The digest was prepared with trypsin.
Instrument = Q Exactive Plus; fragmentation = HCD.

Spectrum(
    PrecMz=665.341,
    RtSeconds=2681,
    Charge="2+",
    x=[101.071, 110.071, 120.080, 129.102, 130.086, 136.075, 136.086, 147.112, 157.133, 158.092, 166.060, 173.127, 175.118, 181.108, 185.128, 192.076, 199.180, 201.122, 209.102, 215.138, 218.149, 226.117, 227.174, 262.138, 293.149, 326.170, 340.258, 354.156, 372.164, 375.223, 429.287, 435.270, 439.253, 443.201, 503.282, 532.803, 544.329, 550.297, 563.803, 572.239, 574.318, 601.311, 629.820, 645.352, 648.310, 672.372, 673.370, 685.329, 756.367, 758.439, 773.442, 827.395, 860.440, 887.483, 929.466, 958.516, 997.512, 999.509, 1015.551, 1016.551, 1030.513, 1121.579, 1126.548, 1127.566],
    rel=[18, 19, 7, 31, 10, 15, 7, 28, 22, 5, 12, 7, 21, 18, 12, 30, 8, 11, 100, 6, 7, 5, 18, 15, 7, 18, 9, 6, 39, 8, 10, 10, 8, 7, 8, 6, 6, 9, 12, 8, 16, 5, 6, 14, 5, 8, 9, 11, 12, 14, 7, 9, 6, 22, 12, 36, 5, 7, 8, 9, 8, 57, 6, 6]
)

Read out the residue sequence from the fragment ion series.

The neutral mass is 1328.667 Da for the 2+ precursor at m/z 665.341.

Stepping through the y ions from the C-terminus, beginning from water plus a proton (19.018):
y1 147.112: +128.094 = K
y2 262.138: +115.026 = D
y3 375.223: +113.085 = L/I
y4 503.282: +128.059 = Q
y5 574.318: +71.036 = A
y6 645.352: +71.034 = A
y7 758.439: +113.087 = L/I
y8 887.483: +129.044 = E
y9 958.516: +71.033 = A
y10 1121.579: +163.063 = Y
Intact peptide (MH+) less the final y ion: 208.10 = a gap, perhaps A + H

Take a proton (1.007) as the start and read the b series from the N-terminus:
b2 209.102: +208.095 = a gap, perhaps A + H
b3 372.164: +163.062 = Y
b4 443.201: +71.037 = A
b5 572.239: +129.038 = E
b6 685.329: +113.090 = L/I
b7 756.367: +71.038 = A
b8 827.395: +71.028 = A

Reading, N- to C-terminus: <208.095>YAELAAQLDK (unresolved stretches are given as masses). L is written for L/I.

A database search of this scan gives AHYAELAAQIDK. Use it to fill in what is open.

- AH: calculated 208.096, observed 208.095
Total: 1328.672 Da calculated, 1328.667 Da from the precursor.

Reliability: very strong, 99%
What each peak is: immonium Q = 101.071; immonium H = 110.071; y(1)-H2O = 129.102; y(1)-NH3 = 130.086; immonium Y = 136.075; y(1) = 147.112; internal-LA-CO = 157.133; a(2) = 181.108; internal-LA = 185.128; b(2) = 209.102; y(2) = 262.138; b(3)-H2O = 354.156; b(3) = 372.164; y(3) = 375.223; b(4) = 443.201; y(4) = 503.282; b(5) = 572.239; y(5) = 574.318; y(11)++ = 629.820; y(6) = 645.352; b(6) = 685.329; b(7) = 756.367; y(7) = 758.439; b(8) = 827.395; y(8) = 887.483; y(9) = 958.516; y(10) = 1121.579